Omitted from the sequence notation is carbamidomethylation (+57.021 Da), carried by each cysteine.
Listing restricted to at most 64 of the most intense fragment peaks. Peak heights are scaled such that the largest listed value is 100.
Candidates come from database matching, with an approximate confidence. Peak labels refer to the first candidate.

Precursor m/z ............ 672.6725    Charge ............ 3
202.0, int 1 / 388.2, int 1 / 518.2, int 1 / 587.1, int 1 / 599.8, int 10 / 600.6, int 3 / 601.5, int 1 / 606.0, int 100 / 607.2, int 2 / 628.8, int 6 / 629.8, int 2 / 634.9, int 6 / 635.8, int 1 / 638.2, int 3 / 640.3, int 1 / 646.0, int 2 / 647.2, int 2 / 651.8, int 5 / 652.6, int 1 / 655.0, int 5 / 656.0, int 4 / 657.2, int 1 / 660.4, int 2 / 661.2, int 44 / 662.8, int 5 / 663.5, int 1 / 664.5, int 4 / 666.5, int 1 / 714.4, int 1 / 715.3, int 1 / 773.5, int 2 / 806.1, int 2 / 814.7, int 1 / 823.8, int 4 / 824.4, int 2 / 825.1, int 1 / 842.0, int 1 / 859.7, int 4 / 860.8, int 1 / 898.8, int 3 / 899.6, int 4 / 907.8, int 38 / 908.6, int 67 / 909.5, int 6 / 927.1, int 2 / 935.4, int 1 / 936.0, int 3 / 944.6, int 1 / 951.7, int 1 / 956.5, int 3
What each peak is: y15 3+ (606.0), y15 2+ (907.8), y15-H2O 3+ (599.8), y16 3+ (634.9), y13 2+ (823.8), y14 2+ (859.7), y12 2+ (773.5)
Best match: NSPATEDELHKQYDKIK, 99%
Precursor mass error: -0.2 ppm; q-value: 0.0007; Neutral mass: 2014.996 Da

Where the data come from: Digestion enzyme: trypsin. Instrument of acquisition: LTQ Orbitrap. Fragment m/z values are accurate only to about 0.5.